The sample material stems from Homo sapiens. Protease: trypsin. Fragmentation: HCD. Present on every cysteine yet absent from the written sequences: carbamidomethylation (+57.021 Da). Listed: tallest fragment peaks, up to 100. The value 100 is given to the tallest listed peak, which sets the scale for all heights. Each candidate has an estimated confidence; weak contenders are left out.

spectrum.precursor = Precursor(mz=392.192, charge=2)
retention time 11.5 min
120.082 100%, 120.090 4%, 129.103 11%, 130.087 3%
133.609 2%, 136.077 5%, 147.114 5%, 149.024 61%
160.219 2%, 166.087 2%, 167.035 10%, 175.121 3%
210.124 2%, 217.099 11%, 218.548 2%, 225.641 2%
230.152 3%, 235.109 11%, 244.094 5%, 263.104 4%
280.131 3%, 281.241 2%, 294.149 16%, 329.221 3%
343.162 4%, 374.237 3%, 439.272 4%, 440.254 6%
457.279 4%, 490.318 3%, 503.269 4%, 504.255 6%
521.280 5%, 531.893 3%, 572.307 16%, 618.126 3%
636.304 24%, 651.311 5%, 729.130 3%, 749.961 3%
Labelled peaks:
- y(1), 147.11
- y(2), 294.15
- y(4), 521.28
- y(5), 636.30
- b(2), 263.10
- y(1)-H2O, 129.10
- y(1)-NH3, 130.09
- y(2)-CH4SO, 230.15
- y(3)-CH4SO, 329.22
- y(4)-CH4SO, 457.28
- y(4)-H2O, 503.27
- y(4)-NH3, 504.26
- y(5)-CH4SO, 572.31
- a(2), 235.11
- DQ internal, 244.09
- DQV internal, 343.16
- immonium F, 120.08
Top candidate: FDQVM[Oxidation]K [fairly high, 95%]
Modifications: oxidation on M5
Elemental formula: C34H54N8O11S
Calculated mass: 782.3633 Da
Bonds covered: 4 of 5
Protein match: GPN-loop GTPase 1 (GPN1, Q9HCN4)
Observed mass: 782.369 Da
Order not shown by the fragments: Q3-V4